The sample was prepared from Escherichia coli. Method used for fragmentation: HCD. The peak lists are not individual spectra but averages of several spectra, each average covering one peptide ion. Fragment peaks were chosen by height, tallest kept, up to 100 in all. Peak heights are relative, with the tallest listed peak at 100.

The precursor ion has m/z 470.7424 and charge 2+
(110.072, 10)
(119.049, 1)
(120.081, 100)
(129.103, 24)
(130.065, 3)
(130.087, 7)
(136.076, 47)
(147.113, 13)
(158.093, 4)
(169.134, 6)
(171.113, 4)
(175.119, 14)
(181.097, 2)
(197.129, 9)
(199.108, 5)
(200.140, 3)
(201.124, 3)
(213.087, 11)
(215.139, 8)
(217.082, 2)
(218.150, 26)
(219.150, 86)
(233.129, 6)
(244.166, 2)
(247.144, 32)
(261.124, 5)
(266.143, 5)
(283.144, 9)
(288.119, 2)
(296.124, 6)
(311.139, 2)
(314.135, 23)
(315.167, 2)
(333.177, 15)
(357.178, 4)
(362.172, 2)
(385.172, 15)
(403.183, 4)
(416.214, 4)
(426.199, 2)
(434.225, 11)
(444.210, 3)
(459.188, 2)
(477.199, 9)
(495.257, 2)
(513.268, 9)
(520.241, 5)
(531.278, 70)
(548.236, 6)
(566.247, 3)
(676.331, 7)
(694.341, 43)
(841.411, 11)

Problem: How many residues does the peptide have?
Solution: The peptide has 8 residues.

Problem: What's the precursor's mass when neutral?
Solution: The value is 939.470 Da, the product of (m/z − 1.00728) and 2.

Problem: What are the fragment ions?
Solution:
147.113	y1 +K
218.150	y2 +A
333.177	y3 +D
434.225	y4 +T
531.278	y5 +P
266.143	y5(2+)
694.341	y6 +Y
841.411	y7 +F
247.144	b2 +VF
129.103	y1-H2O
130.087	y1-NH3
200.140	y2-H2O
201.124	y2-NH3
315.167	y3-H2O
416.214	y4-H2O
513.268	y5-H2O
676.331	y6-H2O
219.150	a2
171.113	internal-PT-CO
181.097	internal-PT-H2O
199.108	internal-PT
217.082	internal-TD
233.129	internal-YP-CO
261.124	internal-YP
283.144	internal-FY-CO
288.119	internal-TDA
296.124	internal-PTD-H2O
311.139	internal-FY
314.135	internal-PTD
362.172	internal-YPT
385.172	internal-PTDA
477.199	internal-YPTD
120.081	imm. F
136.076	imm. Y

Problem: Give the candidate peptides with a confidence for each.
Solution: VFYPTDAK, probability 99%

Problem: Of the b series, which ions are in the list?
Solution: b2.

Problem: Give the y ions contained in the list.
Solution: y1, y2, y3, y4, y5, y6 and y7.

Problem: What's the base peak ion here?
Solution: m/z 120.081, ion imm. F, the immonium ion of phenylalanine.